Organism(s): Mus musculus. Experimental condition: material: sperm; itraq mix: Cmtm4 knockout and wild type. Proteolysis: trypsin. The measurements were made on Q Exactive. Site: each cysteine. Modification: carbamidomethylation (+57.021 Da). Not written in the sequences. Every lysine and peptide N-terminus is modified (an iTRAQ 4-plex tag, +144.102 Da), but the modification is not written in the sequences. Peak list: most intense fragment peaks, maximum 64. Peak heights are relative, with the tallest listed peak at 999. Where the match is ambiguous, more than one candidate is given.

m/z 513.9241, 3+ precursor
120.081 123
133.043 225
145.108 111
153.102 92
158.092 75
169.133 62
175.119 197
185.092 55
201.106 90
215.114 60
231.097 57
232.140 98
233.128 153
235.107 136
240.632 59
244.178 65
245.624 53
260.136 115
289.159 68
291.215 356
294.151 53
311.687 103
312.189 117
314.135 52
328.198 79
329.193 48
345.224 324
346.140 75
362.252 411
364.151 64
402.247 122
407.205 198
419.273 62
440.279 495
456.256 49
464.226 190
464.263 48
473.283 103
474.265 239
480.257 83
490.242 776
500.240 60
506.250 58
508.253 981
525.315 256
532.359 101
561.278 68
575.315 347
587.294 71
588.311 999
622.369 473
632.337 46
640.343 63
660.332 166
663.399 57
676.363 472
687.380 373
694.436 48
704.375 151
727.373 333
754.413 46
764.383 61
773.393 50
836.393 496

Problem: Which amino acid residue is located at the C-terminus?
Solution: Arginine, R.

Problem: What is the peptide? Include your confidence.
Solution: DFTPVCTTELGR (prob. 0.99)

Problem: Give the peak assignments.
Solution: {"175.119": "y1 +R", "232.140": "y2 +G", "345.224": "y3 +L", "474.265": "y4 +E", "575.315": "y5 +T", "676.363": "y6 +T", "836.393": "y7 +C", "260.136": "b1 +D", "407.205": "b2 +F", "508.253": "b3 +T", "704.375": "b5 +PV", "158.092": "y1-NH3", "215.114": "y2-NH3", "328.198": "y3-NH3", "456.256": "y4-H2O", "490.242": "b3-H2O", "587.294": "b4-H2O", "480.257": "a3", "231.097": "int(TE)", "120.081": "Imm-F", "133.043": "Imm-C(cam)", "145.108": "whole tag"}

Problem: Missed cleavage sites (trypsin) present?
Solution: Missed cleavages: none.

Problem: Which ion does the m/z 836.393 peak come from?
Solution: Peak m/z 836.393 -> y7: the last 7 residues (CTTELGR), charge 1+.

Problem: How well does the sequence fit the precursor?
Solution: Calculation gives m/z 513.9246, hence an error of -1.0 ppm.

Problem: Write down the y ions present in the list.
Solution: y1, y2, y3, y4, y5, y6 and y7.